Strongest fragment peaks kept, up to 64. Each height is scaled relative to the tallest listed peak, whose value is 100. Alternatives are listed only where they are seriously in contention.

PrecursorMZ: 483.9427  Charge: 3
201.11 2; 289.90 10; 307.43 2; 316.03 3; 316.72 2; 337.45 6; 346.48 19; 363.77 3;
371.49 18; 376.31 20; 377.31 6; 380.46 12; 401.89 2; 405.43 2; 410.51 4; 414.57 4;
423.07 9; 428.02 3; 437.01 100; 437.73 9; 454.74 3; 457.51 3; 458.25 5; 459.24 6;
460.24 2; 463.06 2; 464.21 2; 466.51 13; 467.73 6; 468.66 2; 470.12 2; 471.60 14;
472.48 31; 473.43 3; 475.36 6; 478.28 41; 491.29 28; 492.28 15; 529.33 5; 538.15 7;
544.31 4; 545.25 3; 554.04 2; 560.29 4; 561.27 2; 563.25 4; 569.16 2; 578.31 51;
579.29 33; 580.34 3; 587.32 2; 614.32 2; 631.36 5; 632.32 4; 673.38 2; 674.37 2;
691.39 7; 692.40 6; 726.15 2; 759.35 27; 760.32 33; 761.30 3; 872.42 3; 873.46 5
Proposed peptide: [TMT6plex]-QWSQLSDK[TMT6plex] (99%)
Modified residues: a TMT 6/10/11-plex tag on the N-terminus and a TMT 6/10/11-plex tag on K8
Monoisotopic mass: 1448.8029 Da
Share of listed intensity explained: 53%
Bonds covered: 6 of 7
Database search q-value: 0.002
Protein: Nucleolar transcription factor 1 (UBTF, P17480)
Position in protein: 233-240
Labelled peaks: 376.31 [y1] | 491.29 [y2] | 578.31 [y3] | 289.90 [y3^2+] | 691.39 [y4] | 346.48 [y4^2+] | 544.31 [b2] | 631.36 [b3] | 759.35 [b4] | 380.46 [b4^2+] | 872.42 [b5] | 437.01 [b5^2+] | 560.29 [y3-18] | 673.38 [y4-18] | 614.32 [b3-17] | 478.28 [precursor-18^3+] | 377.31 [y1 isotope]

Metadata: The analysed material came from Homo sapiens. Experimental condition: run type: fraction series; strain: Jurkat; material: cells; health: T-cell acute lymphoblastic leukemia cell line; time: 4 hours; tmt channels: vehicle (DMSO) x3, ALV1 1 µM, ALV2 1 µM; fraction: 5. Proteolysis: trypsin. Spectra were recorded on Orbitrap Fusion Lumos using CID fragmentation. Fragments were measured at unit resolution, so match them within 0.5 m/z.